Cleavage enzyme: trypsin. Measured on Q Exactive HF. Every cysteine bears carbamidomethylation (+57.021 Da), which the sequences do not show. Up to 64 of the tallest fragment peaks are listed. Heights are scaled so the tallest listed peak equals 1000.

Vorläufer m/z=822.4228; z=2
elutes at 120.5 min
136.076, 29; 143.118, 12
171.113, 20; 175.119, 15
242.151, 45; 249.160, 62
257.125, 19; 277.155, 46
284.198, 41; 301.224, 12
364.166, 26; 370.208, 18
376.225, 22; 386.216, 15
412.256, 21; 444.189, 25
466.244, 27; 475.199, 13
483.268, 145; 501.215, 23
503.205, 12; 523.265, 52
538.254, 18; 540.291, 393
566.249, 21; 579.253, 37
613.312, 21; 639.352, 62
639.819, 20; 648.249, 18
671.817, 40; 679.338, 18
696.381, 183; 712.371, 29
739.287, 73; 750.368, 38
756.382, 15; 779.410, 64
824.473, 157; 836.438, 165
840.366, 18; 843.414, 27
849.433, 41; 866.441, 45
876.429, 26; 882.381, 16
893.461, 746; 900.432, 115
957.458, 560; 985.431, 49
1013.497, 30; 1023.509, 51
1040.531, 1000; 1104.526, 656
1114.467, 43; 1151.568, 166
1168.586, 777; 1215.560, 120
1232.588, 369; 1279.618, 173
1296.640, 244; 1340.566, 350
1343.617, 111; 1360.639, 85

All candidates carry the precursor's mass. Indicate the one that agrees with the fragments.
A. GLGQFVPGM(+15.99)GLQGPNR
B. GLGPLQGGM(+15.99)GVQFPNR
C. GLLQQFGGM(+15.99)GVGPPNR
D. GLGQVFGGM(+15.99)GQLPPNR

Answer: C (GLLQQFGGM(+15.99)GVGPPNR). How many b and y ions match? 3 for A, 3 for B, 15 for C and 4 for D.

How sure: confident, 99%
Ion assignments: a2+ = 143.118 | b2+ = 171.113 | y1+ = 175.119 | b3+ = 284.198 | internal LQQ = 370.208 | y3+ = 386.216 | b4+ = 412.256 | y4-NH3+ = 466.244 | y4+ = 483.268 | y5-NH3+ = 523.265 | y5+ = 540.291 | y6+ = 639.352 | y7+ = 696.381 | y9-CH4SO+ = 836.438 | y8+ = 843.414 | y10-CH4SO+ = 893.461 | y9+ = 900.432 | y10+ = 957.458 | y11-CH4SO+ = 1040.531 | y11+ = 1104.526 | y12-CH4SO+ = 1168.586 | y12-NH3+ = 1215.560 | y12+ = 1232.588 | y13-CH4SO+ = 1296.640 | y13-NH3+ = 1343.617 | y13+ = 1360.639